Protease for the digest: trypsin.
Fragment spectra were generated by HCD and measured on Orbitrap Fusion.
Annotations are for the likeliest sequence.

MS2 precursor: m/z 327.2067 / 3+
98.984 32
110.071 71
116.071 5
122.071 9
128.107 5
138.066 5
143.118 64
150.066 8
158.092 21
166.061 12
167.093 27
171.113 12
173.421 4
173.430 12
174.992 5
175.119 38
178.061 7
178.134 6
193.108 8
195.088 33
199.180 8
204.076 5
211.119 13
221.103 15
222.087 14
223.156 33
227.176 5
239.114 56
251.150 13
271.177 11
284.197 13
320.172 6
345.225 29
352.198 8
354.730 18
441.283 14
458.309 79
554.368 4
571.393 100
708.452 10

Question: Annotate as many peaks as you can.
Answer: 571.393: y5, 458.309: y4, 110.071: imm. H, 143.118: a2, 239.114: int(TH), 175.119: y1, 223.156: int(HI-CO), 345.225: y3, 158.092: y1-NH3, 354.730: y6^2, 221.103: int(TH-H2O), 441.283: y4-NH3, 284.197: int(ILG), 251.150: int(HI), 211.119: int(TH-CO), 171.113: b2, 271.177: y2-NH3, 708.452: y6, 352.198: int(THI), 199.180: int(IL-CO), 227.176: int(IL), 554.368: y5-NH3

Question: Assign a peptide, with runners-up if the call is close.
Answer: AVTHILGIR (confidence 99%)

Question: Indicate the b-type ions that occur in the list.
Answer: b2.